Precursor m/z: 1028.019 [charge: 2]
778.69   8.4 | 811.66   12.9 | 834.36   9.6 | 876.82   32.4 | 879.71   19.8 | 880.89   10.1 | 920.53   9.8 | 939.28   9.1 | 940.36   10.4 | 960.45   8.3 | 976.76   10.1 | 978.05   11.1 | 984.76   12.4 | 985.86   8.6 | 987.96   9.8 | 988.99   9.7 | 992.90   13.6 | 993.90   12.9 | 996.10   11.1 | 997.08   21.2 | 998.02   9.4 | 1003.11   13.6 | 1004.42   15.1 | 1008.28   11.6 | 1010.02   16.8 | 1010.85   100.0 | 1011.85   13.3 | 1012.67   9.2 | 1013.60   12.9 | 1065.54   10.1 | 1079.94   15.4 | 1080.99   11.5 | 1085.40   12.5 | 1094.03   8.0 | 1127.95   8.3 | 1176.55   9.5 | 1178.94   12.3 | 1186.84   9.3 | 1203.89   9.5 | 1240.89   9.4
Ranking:
1. SESPETM(+15.99)VVSITGATGFIGR (tentative)
Observed mass: 2054.023 Da
Labelled peaks: 879.71 y9 | 992.90 y10 | 1079.94 y11 | 1178.94 y12 | 876.82 y17++ | 976.76 b9 | 778.69 y8 or b7 | 880.89 y9 M+1 | 1080.99 y11 M+1

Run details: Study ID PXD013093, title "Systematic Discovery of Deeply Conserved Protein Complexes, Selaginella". The analysed material came from Selaginella moellendorffii. Conditions of this sample: run type: fraction series; material: green tissue; extract: native protein extract, size exclusion chromatography; fraction: SEC fraction 20. Digestion of the proteins employed trypsin. Run on Orbitrap Fusion Lumos. Low-resolution MS/MS; allow 0.5 m/z on fragment masses.